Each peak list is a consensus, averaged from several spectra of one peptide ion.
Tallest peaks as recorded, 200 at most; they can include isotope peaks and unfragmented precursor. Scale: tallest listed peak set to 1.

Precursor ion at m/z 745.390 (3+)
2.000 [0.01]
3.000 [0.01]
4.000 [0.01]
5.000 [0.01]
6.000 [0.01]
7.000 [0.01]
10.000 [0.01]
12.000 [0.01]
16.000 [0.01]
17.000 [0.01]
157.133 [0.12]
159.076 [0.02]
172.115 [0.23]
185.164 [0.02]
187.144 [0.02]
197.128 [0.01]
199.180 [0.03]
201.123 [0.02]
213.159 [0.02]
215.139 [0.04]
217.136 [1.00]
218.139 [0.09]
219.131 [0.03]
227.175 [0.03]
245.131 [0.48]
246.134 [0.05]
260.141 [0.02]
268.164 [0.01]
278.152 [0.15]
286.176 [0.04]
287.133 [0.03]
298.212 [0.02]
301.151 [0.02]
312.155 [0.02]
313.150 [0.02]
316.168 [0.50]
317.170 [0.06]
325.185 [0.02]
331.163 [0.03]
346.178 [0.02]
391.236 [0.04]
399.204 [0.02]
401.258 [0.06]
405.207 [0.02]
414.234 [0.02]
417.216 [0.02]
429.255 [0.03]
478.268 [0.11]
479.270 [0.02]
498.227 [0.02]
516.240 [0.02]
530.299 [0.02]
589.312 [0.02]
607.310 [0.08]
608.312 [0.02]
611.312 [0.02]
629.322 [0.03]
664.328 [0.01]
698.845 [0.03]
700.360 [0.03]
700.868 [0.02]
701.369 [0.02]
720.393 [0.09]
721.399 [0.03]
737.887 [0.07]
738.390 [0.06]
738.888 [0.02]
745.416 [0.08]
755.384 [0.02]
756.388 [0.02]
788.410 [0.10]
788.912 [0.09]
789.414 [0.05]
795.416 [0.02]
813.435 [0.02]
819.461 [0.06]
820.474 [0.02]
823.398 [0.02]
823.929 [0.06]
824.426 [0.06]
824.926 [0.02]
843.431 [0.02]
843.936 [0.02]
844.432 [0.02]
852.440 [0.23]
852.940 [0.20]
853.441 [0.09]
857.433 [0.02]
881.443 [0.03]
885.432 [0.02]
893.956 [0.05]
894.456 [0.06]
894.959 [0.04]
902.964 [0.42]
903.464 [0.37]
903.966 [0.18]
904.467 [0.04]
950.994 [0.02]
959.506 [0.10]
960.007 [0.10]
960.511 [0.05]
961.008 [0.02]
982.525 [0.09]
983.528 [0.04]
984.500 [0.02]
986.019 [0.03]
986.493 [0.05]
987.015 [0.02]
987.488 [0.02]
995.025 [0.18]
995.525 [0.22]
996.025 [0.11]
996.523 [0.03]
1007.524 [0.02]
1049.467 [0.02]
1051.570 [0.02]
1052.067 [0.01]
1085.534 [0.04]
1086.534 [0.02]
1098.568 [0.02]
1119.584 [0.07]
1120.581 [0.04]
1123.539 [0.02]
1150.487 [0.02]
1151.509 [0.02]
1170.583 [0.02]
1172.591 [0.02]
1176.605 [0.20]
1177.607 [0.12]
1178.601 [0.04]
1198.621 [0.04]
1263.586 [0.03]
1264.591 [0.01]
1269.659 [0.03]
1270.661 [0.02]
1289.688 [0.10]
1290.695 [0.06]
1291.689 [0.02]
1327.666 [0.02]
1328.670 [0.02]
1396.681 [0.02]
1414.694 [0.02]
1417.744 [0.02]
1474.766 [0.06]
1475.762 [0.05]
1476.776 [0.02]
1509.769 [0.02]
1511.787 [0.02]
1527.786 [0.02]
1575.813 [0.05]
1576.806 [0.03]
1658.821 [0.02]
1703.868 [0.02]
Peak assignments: y2 +MK at 278.152; y3 +L at 391.236; y4 +S at 478.268; y5 +E at 607.310; y6 +I at 720.393; y7 +V at 819.461; y8 +Y at 982.525; y9 +H at 1119.584; y10 +G at 1176.605; y11 +L at 1289.688; b2 +MI at 245.131; b3 +A at 316.168; b4 +I at 429.255; b5 +T at 530.299; y2-H2O at 260.141; y17-H2O²⁺ at 894.456; y18-H2O²⁺ at 950.994; a2 at 217.136; a4 at 401.258; internal TG at 159.076; internal VI-CO at 185.164; internal IT-CO at 187.144; internal IT-H2O at 197.128; internal SL at 201.123; internal VI at 213.159; internal IT at 215.139; internal AIT-H2O at 268.164; internal AIT at 286.176; internal GATG at 287.133; internal IAI at 298.212; internal TGAT at 331.163; a2 M+1 at 218.139; b2 M+1 at 246.134; b3 M+1 at 317.170; y4 M+1 at 479.270; y5 M+1 at 608.312; y6 M+1 at 721.399; y7 M+1 at 820.474; y17-H2O²⁺ M+1 at 894.959; y8 M+1 at 983.528; y9 M+1 at 1120.581; y10 M+1 at 1177.607; y10 M+2 at 1178.601; y11 M+1 at 1290.695; y11 M+2 at 1291.689
Peptide call: MIAITGATGQ[Deamidated]LGHYVIESLMK
ID confidence: confident, 99%
Modifications: deamidation on Q10
Theoretical neutral mass: 2233.1487 Da
Share of listed intensity explained: 45%
Cleavages seen: 14 of 20
Protein match: Quinone oxidoreductase 2 (qorB, P39315)
Species: Escherichia coli
Residues whose order the peaks leave open: M1-I2, G6-Q10, M20-K21

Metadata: The sample is from Escherichia coli. MS2 fragmentation method: HCD.